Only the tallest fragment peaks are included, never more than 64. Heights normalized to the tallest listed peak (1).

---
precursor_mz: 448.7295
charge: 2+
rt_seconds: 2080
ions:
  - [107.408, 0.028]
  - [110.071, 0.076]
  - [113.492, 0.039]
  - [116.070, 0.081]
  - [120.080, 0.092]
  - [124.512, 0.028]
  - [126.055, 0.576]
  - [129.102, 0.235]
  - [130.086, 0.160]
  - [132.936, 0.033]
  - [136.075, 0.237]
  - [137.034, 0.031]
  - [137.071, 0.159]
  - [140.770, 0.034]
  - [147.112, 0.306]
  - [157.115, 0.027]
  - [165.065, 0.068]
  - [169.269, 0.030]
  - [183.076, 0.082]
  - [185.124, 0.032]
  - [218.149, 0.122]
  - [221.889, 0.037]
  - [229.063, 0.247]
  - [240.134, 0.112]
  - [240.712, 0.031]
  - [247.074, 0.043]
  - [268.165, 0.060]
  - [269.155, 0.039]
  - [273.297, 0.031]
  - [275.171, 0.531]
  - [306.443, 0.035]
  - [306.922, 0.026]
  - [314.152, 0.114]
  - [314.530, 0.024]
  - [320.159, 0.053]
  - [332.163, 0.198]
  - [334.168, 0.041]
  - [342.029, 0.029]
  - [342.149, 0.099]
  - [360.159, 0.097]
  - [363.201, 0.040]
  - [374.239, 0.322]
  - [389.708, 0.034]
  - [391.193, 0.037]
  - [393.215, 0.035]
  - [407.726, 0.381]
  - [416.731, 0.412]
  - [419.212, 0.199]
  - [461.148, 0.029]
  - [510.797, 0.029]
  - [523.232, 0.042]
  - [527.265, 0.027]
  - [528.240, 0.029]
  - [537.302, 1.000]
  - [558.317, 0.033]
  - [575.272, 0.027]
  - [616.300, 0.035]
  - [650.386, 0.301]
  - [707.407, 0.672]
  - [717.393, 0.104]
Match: (ac)-M(ox)GIYVGAK
Probability: 99%
Next best: none close
Modifications: acetylation on the N-terminus and oxidation on M1
Formula: C40H65N9O12S
Share of listed intensity explained: 64%
Bonds covered: 7 of 7
Measured neutral mass: 895.444 Da
Order taken from the database: none
Fragment ions: y1-H2O 129.102 | y1-NH3 130.086 | immonium Y 136.075 | y1 147.112 | b2-CH4SO 183.076 | y2 218.149 | b2-H2O 229.063 | b2 247.074 | y5²⁺ 269.155 | y3 275.171 | int. YVG 320.159 | a3 332.163 | b3-H2O 342.149 | b3 360.159 | y4 374.239 | parent-CH4SO²⁺ 416.731 | y5 537.302 | y6 650.386 | y7 707.407

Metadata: The material is from Homo sapiens. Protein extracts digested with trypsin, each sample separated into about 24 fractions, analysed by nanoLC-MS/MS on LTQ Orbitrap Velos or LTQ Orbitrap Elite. The protease here was trypsin. Fragmentation used: HCD.